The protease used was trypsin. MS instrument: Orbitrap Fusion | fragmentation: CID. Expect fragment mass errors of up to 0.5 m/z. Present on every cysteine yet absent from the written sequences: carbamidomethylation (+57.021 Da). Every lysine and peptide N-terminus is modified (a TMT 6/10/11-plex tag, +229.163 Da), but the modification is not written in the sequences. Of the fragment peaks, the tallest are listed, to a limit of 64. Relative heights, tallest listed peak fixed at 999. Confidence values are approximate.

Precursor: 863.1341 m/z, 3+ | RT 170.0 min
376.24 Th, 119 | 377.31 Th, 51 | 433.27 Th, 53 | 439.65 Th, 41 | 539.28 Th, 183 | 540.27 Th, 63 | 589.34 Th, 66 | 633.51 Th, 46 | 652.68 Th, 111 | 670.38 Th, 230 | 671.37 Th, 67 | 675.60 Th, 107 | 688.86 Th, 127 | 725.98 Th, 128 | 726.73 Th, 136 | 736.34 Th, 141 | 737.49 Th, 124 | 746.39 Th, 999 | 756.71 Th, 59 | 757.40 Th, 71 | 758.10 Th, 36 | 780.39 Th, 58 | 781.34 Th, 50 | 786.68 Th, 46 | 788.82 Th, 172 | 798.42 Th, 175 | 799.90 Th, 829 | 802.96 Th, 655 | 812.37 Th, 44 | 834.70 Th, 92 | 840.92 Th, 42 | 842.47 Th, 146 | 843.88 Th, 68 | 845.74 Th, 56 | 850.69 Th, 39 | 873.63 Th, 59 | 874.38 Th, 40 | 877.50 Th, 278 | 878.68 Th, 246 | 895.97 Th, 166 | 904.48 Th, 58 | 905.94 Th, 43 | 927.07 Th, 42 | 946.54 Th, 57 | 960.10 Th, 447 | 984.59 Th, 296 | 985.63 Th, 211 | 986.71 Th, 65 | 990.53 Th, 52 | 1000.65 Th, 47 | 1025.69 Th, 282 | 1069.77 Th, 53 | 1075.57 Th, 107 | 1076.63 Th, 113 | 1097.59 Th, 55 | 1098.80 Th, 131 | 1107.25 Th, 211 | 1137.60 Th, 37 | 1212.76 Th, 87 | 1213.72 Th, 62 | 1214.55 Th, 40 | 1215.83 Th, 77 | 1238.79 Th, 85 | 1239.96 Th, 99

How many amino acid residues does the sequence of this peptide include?
16 residues in total.

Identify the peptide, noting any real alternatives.
FVIFPIEYHDIWQMYK
Probability correct: 99%

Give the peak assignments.
ion	m/z
y1	376.24
y2	539.28
y2 isotope	540.27
b3	589.34
y3	670.38
y3 isotope	671.37
y8²⁺	675.60
b9²⁺	688.86
b4	736.34
b10²⁺	746.39
y4-H2O	780.39
y4	798.42
y10-H2O²⁺	812.37
b12²⁺	895.97
b6	946.54
y5	984.59
y5 isotope	985.63
b7	1075.57
b8	1238.79